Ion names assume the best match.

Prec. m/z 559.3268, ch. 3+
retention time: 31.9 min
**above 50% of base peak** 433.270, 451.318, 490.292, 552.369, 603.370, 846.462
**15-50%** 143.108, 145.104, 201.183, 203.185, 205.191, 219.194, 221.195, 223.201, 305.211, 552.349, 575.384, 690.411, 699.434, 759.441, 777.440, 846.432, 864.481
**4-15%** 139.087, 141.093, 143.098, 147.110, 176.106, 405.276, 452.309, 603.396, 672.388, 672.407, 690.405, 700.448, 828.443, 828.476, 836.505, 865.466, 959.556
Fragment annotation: 451.318 y1 +K[iTRAQ8plex], 552.369 y2 +T, 699.434 y3 +F, 433.270 b1 +[iTRAQ8plex]-Q, 490.292 b2 +G, 603.370 b3 +L, 690.411 b4 +S, 777.440 b5 +S, 864.481 b6 +S, 672.407 b4-H2O, 759.441 b5-H2O, 846.462 b6-H2O, 959.556 b7-H2O, 405.276 a1, 575.384 a3, 305.211 tag ion
Top candidate: [iTRAQ8plex]-QGLSSSIFTK[iTRAQ8plex] (confidence 0.99)
Precursor error: -10.7 ppm
Backbone bonds with an ion: 9 of 9
Protein: aldehyde dehydrogenase (NAD(+)) (ALDH7A1, A0ABI7ZYH5)
Protein positions: 528-537
Protein's organism: Felis catus
Residues the ladder does not order: none

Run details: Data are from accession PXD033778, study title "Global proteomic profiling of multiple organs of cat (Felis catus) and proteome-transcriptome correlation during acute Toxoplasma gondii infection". The sample was sourced from Felis catus. Sample details: time: 7 days post-infection. Peptides were produced with trypsin as the protease. Analysis was carried out on TripleTOF 5600.